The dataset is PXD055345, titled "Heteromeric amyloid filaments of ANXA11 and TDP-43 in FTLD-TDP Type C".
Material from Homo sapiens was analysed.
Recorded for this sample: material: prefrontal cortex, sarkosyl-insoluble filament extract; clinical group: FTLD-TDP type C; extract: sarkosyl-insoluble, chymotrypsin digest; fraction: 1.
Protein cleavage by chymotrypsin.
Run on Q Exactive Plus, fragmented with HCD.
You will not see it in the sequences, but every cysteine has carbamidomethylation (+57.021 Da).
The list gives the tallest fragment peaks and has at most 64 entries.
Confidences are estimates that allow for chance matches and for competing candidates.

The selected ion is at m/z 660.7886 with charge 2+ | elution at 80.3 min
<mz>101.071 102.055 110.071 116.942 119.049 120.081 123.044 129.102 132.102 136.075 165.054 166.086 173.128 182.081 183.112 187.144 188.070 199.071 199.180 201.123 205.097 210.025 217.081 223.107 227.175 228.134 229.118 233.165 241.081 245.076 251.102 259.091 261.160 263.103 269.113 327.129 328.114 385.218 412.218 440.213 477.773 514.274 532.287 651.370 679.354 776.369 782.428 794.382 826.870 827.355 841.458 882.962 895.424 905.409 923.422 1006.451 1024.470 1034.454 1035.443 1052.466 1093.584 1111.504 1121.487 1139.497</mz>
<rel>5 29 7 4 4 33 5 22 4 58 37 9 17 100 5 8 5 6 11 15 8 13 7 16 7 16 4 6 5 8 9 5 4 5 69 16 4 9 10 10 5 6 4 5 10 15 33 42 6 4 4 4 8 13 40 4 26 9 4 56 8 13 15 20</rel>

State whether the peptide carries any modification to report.
Nope.

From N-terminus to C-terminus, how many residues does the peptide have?
Residue count: 10.

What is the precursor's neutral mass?
1319.563 Da, calculated as (m/z − 1.00728) × 2.

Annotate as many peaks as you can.
  182.08 y1
  269.11 y2
  136.08 immonium Y
  1052.47 b8
  794.38 b6
  923.42 b7
  120.08 immonium F
  102.06 a1
  1024.47 a8
  1139.50 b9
  776.37 b6-H2O
  201.12 a2
  1121.49 b9-H2O
  905.41 b7-H2O
  1111.50 a9
  679.35 b5
  385.22 b3
  1034.45 b8-H2O
  251.10 y2-H2O
  895.42 a7
  245.08 int(DE)
  217.08 int(ES)
  199.07 int(ES-H2O)
  514.27 b4-H2O
  259.09 int(EE)
  241.08 int(EE-H2O)
  263.10 int(FD)
  1035.44 b8-NH3
  229.12 b2
  532.29 b4

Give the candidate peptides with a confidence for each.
{"EVRFFDEESY": 0.99}

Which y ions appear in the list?
y1 and y2.

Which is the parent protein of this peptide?
Translocon-associated protein subunit delta (SSR4, P51571), residues 103 to 112.

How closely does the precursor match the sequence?
The deviation from the calculated m/z of 660.7908 is -3.3 ppm.

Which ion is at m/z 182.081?
The identity of the m/z 182.081 peak is y1: the last residue (Y), charge 1+.